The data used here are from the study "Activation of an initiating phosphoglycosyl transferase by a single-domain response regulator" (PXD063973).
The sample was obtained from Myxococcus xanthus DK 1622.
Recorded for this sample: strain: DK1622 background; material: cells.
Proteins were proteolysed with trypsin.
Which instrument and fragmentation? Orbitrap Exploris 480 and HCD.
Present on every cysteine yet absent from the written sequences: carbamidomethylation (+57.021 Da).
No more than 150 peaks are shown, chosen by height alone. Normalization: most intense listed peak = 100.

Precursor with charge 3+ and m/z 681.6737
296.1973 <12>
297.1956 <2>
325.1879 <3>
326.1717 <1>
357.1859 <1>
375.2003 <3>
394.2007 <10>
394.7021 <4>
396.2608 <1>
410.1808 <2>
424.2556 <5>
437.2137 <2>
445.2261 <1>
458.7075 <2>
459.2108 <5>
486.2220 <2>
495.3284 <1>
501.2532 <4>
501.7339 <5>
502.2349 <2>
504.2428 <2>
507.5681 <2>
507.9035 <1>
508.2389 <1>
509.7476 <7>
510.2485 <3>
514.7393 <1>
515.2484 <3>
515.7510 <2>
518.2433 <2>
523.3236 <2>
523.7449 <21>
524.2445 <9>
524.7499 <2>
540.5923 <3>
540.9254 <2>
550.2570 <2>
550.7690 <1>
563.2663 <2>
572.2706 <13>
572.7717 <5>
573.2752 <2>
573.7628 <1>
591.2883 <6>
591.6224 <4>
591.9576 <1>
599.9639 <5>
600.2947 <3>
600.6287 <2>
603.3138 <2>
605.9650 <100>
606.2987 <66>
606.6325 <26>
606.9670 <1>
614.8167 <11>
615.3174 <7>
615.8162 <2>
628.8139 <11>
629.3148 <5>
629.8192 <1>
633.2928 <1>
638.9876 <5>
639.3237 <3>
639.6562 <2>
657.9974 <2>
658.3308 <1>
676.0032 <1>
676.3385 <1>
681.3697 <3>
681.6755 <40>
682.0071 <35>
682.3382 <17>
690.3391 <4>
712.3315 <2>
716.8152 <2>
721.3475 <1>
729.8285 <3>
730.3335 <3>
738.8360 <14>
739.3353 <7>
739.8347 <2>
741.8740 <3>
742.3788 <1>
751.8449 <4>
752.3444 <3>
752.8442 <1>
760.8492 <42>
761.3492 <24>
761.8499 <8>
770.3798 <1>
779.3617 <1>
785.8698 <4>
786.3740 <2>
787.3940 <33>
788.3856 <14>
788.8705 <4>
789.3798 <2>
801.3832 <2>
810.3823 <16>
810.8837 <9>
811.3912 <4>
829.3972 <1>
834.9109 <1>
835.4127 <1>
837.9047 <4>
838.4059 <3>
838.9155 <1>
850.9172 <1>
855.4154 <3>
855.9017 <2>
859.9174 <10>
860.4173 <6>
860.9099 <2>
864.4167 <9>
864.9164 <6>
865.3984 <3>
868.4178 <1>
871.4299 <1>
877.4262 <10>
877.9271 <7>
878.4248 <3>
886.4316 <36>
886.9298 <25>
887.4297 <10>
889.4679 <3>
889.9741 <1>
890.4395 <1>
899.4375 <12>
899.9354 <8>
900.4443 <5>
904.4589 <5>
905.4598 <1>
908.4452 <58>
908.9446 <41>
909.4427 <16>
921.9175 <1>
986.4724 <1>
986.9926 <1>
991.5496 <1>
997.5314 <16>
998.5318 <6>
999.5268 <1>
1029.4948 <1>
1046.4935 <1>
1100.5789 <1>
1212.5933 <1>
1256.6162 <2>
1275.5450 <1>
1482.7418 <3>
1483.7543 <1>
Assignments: 375.2003 y3 +EAR | 504.2428 y4 +E | 603.3138 y5 +V | 690.3391 y6 +S | 787.3940 y7 +P | 394.2007 y7^2 | 997.5314 y9 +PI | 633.2928 y11^2 +TE(+37.95) | 712.3315 y13^2 +GT | 760.8492 y14^2 +P | 810.3823 y15^2 +V | 859.9174 y16^2 +V | 908.4452 y17^2 +P | 605.9650 y17^3 | 638.9876 y18^3 +V | 657.9974 y19^3 +G | 325.1879 b4 | 424.2556 b5 +V | 523.3236 b6 +V | 1046.4935 b11 | 1256.6162 b13 +PI | 357.1859 y3-18 | 573.7628 y10-18^2 | 751.8449 y14-18^2 | 801.3832 y15-18^2 | 850.9172 y16-18^2 | 899.4375 y17-18^2 | 396.2608 a5 | 495.3284 a6 | 676.0032 parent-17^3 | 681.6755 parent^3 | 296.1973 VPV internal | 394.7021 y7^2 isotope | 606.2987 y17^3 isotope | 606.6325 y17^3 2nd isotope | 606.9670 y17^3 3rd isotope | 639.3237 y18^3 isotope | 639.6562 y18^3 2nd isotope | 658.3308 y19^3 isotope | 676.3385 parent-17^3 isotope | 682.0071 parent^3 isotope | 682.3382 parent^3 2nd isotope | 752.3444 y14-18^2 isotope | 752.8442 y14-18^2 2nd isotope | 761.3492 y14^2 isotope | 761.8499 y14^2 2nd isotope | 810.8837 y15^2 isotope | 811.3912 y15^2 2nd isotope | 860.4173 y16^2 isotope | 899.9354 y17-18^2 isotope | 900.4443 y17-18^2 2nd isotope | 908.9446 y17^2 isotope | 909.4427 y17^2 2nd isotope | 998.5318 y9 isotope | 999.5268 y9 2nd isotope
Proposed sequence: AGVPVVPGTTEPIPSVEEAR, carrying a calcium ion in place of two protons (+37.947 Da) at an undetermined site, 90%
From protein: Propionyl-CoA carboxylase, alpha subunit (pccA, Q1DDA2)
Protein positions: 128-147